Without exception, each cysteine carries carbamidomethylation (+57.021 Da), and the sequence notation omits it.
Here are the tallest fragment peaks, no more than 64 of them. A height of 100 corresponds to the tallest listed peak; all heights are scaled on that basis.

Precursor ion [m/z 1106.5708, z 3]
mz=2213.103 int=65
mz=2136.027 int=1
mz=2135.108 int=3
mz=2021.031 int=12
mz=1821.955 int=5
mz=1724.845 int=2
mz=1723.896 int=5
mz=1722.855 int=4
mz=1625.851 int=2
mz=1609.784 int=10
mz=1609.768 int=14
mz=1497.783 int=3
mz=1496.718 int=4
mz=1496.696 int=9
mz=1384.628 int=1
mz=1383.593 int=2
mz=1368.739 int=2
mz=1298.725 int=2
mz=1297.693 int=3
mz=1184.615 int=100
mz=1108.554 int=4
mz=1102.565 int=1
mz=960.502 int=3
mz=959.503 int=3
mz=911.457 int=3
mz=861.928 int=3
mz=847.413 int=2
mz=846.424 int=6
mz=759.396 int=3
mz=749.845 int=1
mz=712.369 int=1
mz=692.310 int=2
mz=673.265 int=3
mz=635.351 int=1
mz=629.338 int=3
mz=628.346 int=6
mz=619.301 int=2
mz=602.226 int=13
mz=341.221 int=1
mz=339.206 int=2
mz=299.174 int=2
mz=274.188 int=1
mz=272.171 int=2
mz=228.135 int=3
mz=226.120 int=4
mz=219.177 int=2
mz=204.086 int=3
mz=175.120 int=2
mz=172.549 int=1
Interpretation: CTATN[Ammonia-loss]AAGTTQSHVLLLVQALPQISMPQEVR (medium, 65%)
Measured neutral mass: 3316.691 Da
Assignments: y1 at 175.120; internal PQ at 226.120; internal VQ at 228.135; y2 at 274.188; internal VQA at 299.174; internal LPQ at 339.206; internal LVQ at 341.221; b6 at 602.226; y5 at 628.346; b7 at 673.265; b14²⁺ at 692.310; y6 at 759.396; y7 at 846.424; b17²⁺ at 861.928; b18²⁺ at 911.457; y8 at 959.503; y8 13C at 960.502; y10 at 1184.615; y11 at 1297.693; y12 at 1368.739; b14 at 1383.593; b15 at 1496.696; b16 at 1609.768; b17 at 1722.855; b20 at 2021.031

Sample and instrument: Derived from Homo sapiens. Experimental condition: material: laser-microdissected glomeruli (FFPE kidney biopsy); clinical group: C3 glomerulonephritis. Protease: trypsin.